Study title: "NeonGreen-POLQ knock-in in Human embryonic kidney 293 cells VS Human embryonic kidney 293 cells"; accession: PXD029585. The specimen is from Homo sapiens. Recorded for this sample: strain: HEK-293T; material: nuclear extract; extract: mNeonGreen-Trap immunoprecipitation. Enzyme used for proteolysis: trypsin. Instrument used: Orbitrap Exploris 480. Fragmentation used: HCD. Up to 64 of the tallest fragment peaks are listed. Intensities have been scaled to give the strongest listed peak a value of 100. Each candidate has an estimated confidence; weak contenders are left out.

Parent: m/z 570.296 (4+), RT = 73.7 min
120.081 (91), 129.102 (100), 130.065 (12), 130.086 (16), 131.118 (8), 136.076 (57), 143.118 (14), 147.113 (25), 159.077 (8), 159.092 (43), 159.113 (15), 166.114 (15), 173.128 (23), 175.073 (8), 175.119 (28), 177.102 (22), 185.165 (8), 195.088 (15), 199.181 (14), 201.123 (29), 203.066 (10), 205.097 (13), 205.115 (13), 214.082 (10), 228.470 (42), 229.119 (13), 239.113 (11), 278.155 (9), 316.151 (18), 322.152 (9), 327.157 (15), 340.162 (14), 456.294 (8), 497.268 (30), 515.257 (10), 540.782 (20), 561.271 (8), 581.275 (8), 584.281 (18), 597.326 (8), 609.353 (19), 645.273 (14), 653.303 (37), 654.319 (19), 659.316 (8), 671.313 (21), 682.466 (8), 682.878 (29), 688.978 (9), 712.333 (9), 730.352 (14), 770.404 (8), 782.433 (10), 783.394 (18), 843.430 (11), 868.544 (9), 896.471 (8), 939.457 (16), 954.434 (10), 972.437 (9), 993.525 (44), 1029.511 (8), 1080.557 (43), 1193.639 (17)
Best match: HTTPFSVSDILSPLEESYKK 99%
PTMs: none
Explained intensity: 58%
Backbone bonds with an ion: 11 of 19
From protein: Homeobox protein Nkx-2.1 (NKX2-1, P43699)
Position in protein: 7-26
Organism: Homo sapiens
Measured neutral mass: 2277.155 Da
Residues the ladder does not order: H1-T2, P4-F5, V7-D9, E15-K19
Fragment annotation: 120.08 -> immonium F | 129.10 -> y1-H2O | 130.09 -> y1-NH3 | 136.08 -> immonium Y | 147.11 -> y1 | 173.13 -> internal LS-CO | 175.07 -> internal SD-CO | 201.12 -> internal LS | 203.07 -> internal SD | 229.12 -> internal DI | 239.11 -> b2 | 316.15 -> internal SDI | 322.15 -> b3-H2O | 327.16 -> b6-H2O++ | 340.16 -> b3 | 497.27 -> y8++ | 540.78 -> y9++ | 584.28 -> b5 | 597.33 -> y10++ | 653.30 -> b6-H2O | 671.31 -> b6 | 783.39 -> y6 | 896.47 -> y7 | 954.43 -> b9-H2O | 972.44 -> b9 | 993.53 -> y8 | 1080.56 -> y9 | 1193.64 -> y10